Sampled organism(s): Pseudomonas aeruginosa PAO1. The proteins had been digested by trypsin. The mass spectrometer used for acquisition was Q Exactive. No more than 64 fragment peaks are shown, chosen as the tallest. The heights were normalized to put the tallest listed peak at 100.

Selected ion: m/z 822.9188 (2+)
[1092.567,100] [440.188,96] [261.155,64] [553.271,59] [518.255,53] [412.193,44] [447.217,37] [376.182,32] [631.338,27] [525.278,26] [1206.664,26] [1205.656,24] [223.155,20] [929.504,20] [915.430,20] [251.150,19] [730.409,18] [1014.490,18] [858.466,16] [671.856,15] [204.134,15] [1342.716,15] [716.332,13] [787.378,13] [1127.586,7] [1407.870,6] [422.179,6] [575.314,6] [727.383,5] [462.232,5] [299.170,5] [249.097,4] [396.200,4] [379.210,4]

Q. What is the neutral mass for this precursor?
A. 1643.823 Da, found by subtracting 1.00728 from the m/z and multiplying the difference by 2.

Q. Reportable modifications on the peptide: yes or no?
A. No reportable modification.

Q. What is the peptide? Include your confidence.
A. SSQHIYAQVIAADGGK
How sure: 0.99
Other possibilities: n/a

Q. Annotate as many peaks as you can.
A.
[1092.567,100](y11+) [440.188,96](b4+) [261.155,64](y3+) [553.271,59](b5+) [518.255,53](y6+) [412.193,44](a4+) [447.217,37](y5+) [376.182,32](y4+) [631.338,27](y7+) [525.278,26](a5+) [1206.664,26](y12+ isotope) [1205.656,24](y12+) [223.155,20](internal HI-CO) [929.504,20](y10+) [915.430,20](b8+) [251.150,19](internal HI) [730.409,18](y8+) [1014.490,18](b9+) [858.466,16](y9+) [671.856,15](y13++) [204.134,15](y2+) [1342.716,15](y13+) [716.332,13](b6+) [787.378,13](b7+) [1127.586,7](b10+) [1407.870,6](none) [422.179,6](b4-H2O+) [575.314,6](none) [727.383,5](y14-NH3++) [462.232,5](internal YAQV) [299.170,5](internal AQV) [249.097,4](none) [396.200,4](none) [379.210,4](internal QHI)

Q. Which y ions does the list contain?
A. y2, y3, y4, y5, y6, y7, y8, y9, y10, y11, y12 and y13.